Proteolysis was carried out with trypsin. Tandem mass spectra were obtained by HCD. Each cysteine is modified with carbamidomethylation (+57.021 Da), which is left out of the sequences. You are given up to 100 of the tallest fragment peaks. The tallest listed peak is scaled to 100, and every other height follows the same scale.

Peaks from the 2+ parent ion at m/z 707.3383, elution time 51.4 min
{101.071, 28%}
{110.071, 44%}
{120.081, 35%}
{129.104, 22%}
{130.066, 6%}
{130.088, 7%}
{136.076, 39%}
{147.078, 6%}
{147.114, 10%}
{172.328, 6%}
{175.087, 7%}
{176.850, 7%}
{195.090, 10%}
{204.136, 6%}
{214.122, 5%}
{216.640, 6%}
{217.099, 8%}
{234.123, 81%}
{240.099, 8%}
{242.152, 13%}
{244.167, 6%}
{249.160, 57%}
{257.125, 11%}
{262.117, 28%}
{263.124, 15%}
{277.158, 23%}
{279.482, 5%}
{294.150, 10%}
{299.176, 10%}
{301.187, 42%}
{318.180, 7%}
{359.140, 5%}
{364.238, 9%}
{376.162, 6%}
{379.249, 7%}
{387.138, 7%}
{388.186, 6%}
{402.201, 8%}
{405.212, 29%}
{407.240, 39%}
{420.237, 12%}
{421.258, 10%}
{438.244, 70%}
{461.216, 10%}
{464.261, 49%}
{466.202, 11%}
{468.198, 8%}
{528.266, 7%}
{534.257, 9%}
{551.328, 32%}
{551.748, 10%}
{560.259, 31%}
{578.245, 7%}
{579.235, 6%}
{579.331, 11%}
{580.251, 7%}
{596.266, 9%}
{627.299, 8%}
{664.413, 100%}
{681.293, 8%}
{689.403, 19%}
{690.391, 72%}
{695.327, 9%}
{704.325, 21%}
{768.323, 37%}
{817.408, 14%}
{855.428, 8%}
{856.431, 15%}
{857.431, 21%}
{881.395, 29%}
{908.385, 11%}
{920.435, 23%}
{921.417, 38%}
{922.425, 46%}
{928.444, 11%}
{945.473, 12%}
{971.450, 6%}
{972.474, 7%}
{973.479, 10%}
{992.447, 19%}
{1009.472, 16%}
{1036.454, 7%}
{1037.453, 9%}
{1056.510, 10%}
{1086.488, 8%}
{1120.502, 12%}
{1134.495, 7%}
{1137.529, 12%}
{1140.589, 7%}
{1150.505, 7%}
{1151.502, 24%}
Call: YLQQLSM[Oxidation]ESNGK
Confidence in the match: confident
Molecular formula: C59H96N16O22S
Precursor mass error: +1.0 ppm
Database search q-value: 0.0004
Protein: Glucose-6-phosphate isomerase (PGI1, P83780)
Residues: 355-366
Species: Candida albicans
Measured neutral mass: 1412.662 Da
Termini: one end was not made by the enzyme
Peak labels:
* 249.160 = a2
* 136.076 = imm(Y)
* 768.323 = y7
* 560.259 = y10-H2O++
* 405.212 = b3
* 881.395 = y8
* 101.071 = imm(Q)
* 277.158 = b2
* 129.104 = y1-H2O
* 704.325 = y7-CH4SO
* 992.447 = b8-NH3
* 1009.472 = b8
* 817.408 = y8-CH4SO
* 1120.502 = y10-NH3
* 1137.529 = y10
* 945.473 = y9-CH4SO
* 147.114 = y1
* 534.257 = y5
* 681.293 = y6
* 318.180 = y3
* 130.088 = y1-NH3
* 204.136 = y2
* 388.186 = b3-NH3